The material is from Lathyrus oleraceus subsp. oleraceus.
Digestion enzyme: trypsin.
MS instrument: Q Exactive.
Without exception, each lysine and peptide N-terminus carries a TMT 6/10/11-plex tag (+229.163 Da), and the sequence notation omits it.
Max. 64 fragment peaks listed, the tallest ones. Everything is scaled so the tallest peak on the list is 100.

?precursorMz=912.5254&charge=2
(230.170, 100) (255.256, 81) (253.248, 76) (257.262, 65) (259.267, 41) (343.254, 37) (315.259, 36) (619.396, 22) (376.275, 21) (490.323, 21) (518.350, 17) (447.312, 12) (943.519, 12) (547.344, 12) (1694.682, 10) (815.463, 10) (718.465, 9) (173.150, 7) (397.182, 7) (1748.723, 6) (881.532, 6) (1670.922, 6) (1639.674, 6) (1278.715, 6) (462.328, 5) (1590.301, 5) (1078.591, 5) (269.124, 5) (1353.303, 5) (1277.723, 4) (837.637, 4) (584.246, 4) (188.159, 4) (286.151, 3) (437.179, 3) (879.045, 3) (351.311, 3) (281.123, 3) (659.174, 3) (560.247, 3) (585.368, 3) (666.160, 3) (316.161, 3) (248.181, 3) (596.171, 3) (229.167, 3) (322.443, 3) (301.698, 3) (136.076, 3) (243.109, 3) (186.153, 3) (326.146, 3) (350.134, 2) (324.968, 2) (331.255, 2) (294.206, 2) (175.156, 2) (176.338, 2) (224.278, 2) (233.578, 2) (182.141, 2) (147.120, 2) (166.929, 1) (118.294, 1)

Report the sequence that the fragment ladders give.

The uncharged mass of the precursor at m/z 912.5254 (2+) is 1823.036 Da.

Take water plus a proton (19.018) as the start and read the y series from the C-terminus:
y1 376.275: +357.257 = K(+229.16)
y2 447.312: +71.037 = A
y3 518.350: +71.038 = A
y4 619.396: +101.046 = T
y5 718.465: +99.069 = V
y6 881.532: +163.067 = Y
From the final y ion to the whole peptide (MH+): 942.51 = residues left unassigned

Starting from a proton (1.007), the b series reads from the N-terminus:
b1 343.254: +342.247 = L/I with the terminal +229.16
b2 490.323: +147.069 = F
b3 547.344: +57.021 = G
b? 815.463: +268.119 = a mass that would fit H + M
b? 943.519: +128.056 = Q

What the steps support is LFG(268.119 Da)QYVTAAK; they leave the rest open. I and L are not distinguished.

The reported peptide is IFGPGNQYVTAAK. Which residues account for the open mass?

The gap of 268.119 is PGN, calculated 268.117.
Whole peptide: calculated 1823.035 Da, measured 1823.036.

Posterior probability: 99%
Peak annotations:
136.076 → immonium Y
230.170 → cleaved tag
269.124 → internal-PGN
315.259 → a1
326.146 → internal-GPGN
343.254 → b1
376.275 → y1
397.182 → internal-PGNQ
447.312 → y2
462.328 → a2
490.323 → b2
518.350 → y3
547.344 → b3
560.247 → internal-PGNQY
619.396 → y4
718.465 → y5
815.463 → b6
881.532 → y6
943.519 → b7